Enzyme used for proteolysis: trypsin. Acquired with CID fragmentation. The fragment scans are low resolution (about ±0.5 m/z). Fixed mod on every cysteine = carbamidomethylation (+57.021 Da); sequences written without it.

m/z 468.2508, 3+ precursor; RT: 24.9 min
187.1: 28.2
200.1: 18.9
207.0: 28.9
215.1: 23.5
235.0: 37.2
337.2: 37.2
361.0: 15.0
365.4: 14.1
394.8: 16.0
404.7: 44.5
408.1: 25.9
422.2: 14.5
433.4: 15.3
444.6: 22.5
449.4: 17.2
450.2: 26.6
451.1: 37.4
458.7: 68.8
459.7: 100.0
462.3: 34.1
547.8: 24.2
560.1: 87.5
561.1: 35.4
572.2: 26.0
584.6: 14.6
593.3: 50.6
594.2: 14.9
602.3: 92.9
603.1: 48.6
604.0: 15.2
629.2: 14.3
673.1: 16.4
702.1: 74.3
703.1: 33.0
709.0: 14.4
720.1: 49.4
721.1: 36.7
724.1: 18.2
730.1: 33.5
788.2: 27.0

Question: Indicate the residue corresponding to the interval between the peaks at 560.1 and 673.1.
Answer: They sit 113.0 apart, and that matches leucine or isoleucine (L/I) (residue mass 113.1).

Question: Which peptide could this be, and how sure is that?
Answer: {"AKESAQDIYHIK": "confident"}

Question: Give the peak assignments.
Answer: [(200.1, "b2"), (337.2, "y5++"), (365.4, "b7++"), (394.8, "y6++"), (422.2, "b8++"), (444.6, "y11+++"), (458.7, "y7++"), (462.3, "p-H2O+++"), (560.1, "y4"), (561.1, "y4 13C"), (572.2, "b10++"), (602.3, "y10++"), (629.2, "b11++"), (673.1, "y5"), (730.1, "b7"), (788.2, "y6")]

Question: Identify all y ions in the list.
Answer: y4, y5, y6, y7, y10 and y11.

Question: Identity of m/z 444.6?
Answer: The ion at m/z 444.6 is y11+++, corresponding to the last 11 residues (KESAQDIYHIK), charge 3+.